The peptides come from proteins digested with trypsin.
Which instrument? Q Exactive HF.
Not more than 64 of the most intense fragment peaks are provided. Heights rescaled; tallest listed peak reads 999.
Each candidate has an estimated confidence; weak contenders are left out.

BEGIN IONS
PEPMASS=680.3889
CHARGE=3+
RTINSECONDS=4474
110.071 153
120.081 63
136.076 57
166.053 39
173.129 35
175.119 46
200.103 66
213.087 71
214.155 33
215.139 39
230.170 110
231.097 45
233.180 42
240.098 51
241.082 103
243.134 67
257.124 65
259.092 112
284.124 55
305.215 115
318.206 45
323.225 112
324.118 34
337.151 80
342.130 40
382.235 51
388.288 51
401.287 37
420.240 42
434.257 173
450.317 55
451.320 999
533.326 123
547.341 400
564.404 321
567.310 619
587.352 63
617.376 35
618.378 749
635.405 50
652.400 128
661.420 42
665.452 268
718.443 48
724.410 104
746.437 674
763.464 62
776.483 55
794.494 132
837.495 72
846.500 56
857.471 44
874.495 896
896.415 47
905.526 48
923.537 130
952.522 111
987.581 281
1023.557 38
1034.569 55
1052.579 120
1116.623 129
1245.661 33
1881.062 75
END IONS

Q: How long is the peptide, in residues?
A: Residues: 12.

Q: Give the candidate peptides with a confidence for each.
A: [+304.2071]-ELAQQIEEETIK[+304.2071]
Match probability: 0.99
Other possibilities: none close

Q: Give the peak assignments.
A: y1+ at 451.320, y2+ at 564.404, y3+ at 665.452, y4+ at 794.494, y5+ at 923.537, y6+ at 1052.579, b1+ at 434.257, b2+ at 547.341, b3+ at 618.378, b4+ at 746.437, b5+ at 874.495, b6+ at 987.581, b7+ at 1116.623, b8+ at 1245.661, y4-H2O+ at 776.483, y5-H2O+ at 905.526, y6-H2O+ at 1034.569, b5-NH3+ at 857.471, a4+ at 718.443, a5+ at 846.500, int. AQ at 200.103, int. ET-H2O at 213.087, int. TI at 215.139, int. ET at 231.097, int. EE-H2O at 241.082, int. IE at 243.134, int. QQ at 257.124, int. EE at 259.092, tag ion at 305.215

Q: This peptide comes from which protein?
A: Probable ATP-dependent RNA helicase DDX23 (Ddx23, A6KC96), residues 478 to 489.